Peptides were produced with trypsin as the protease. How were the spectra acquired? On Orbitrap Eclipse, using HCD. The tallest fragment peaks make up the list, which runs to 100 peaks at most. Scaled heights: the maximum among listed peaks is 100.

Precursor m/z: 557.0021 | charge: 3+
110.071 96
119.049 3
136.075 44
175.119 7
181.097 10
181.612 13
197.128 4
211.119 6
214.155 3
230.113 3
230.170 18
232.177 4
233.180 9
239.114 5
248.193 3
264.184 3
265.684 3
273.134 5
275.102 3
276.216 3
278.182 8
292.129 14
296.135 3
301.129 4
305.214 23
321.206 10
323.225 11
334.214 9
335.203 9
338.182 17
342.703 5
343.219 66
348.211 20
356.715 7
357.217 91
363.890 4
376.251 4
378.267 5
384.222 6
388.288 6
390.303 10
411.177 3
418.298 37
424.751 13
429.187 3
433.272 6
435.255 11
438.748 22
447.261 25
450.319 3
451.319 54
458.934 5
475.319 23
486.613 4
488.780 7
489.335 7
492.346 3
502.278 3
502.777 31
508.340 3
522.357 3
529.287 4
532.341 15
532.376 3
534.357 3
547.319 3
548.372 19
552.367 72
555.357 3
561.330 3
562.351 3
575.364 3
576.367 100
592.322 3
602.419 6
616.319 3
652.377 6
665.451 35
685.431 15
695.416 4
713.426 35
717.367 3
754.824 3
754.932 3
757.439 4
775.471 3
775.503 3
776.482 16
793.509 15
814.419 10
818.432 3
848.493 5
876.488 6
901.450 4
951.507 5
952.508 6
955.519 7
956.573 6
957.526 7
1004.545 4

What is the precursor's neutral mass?
1667.984 Da, obtained as 3 × (m/z − 1.00728).

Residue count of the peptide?
It has 9 residues.

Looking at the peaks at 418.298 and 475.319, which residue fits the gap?
The step is 57.021; glycine (G) has residue mass 57.021 and matches it.

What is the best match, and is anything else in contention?
- [+304.2071]-LGTHYQITK[+304.2071] (confidence 0.99)

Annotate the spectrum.
y1 at 451.319, y2 at 552.367, y3 at 665.451, y4 at 793.509, y5 at 956.573, y6^2 at 547.319, b1 at 418.298, b2 at 475.319, b3 at 576.367, b4 at 713.426, b4^2 at 357.217, b5 at 876.488, b5^2 at 438.748, b6 at 1004.545, b6^2 at 502.777, y2-H2O at 534.357, y4-H2O at 775.503, y4-NH3 at 776.482, b4-H2O at 695.416, b4-H2O^2 at 348.211, a1 at 390.303, a3 at 548.372, a4 at 685.431, a5 at 848.493, int TH-CO at 211.119, int TH at 239.114, int HY-CO at 273.134, int YQ at 292.129, int GTH at 296.135, int HY at 301.129, int HYQ at 429.187, Imm-H at 110.071, Imm-Y at 136.075, intact tag at 305.214

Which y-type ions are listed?
y1, y2, y3, y4, y5 and y6.

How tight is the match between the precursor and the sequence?
By calculation the m/z is 557.0025, which means an error of -0.7 ppm.

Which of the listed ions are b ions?
b1, b2, b3, b4, b5 and b6.

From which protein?
Protein O-glucosyltransferase 1 (POGLUT1, Q8NBL1), residues 85 to 93.